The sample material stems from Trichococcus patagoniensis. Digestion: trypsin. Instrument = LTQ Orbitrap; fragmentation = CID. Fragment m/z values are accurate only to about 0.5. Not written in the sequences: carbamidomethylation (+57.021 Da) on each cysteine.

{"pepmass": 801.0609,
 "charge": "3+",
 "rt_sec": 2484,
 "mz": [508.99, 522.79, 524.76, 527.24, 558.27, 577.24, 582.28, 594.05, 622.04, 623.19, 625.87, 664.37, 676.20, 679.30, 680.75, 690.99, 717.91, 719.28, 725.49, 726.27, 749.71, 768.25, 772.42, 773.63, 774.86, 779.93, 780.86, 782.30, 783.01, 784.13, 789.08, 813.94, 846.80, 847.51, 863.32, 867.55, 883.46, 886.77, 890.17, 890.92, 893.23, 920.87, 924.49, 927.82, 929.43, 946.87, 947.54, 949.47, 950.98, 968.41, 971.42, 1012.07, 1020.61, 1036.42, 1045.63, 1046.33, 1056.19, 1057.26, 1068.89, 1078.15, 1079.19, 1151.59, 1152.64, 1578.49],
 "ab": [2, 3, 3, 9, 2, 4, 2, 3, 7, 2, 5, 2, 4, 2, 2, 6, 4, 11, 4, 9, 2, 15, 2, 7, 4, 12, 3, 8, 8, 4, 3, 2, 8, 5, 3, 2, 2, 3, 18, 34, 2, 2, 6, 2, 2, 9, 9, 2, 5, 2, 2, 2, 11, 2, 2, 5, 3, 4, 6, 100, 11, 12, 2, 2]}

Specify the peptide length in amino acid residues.
21 amino acid residues.

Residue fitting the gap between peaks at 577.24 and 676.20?
Here the gap is 98.96, a match for valine (V) with its residue mass of 99.07.

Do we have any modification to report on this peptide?
Yes. Present: oxidation on M4.

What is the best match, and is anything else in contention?
VFDM[Oxidation]LSEIAESDTRDVPGYLK (99%)

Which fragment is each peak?
- b4, 508.99
- y9 2+, 524.76
- y5, 577.24
- b5, 622.04
- b5 isotope, 623.19
- y6, 676.20
- y13 2+, 726.27
- y20 3+, 768.25
- y14 2+, 782.30
- y15 2+, 846.80
- b15 2+, 863.32
- y16 2+, 890.92
- y8-H2O, 929.43
- y17 2+, 946.87
- y8, 947.54
- y18 2+, 1020.61
- y19 2+, 1078.15
- y20 2+ or b10, 1151.59

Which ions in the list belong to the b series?
b4, b5 and b15.

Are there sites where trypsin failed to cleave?
The peptide has 1, after R14.

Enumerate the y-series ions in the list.
y5, y6, y8, y9, y13, y14, y15, y16, y17, y18, y19 and y20.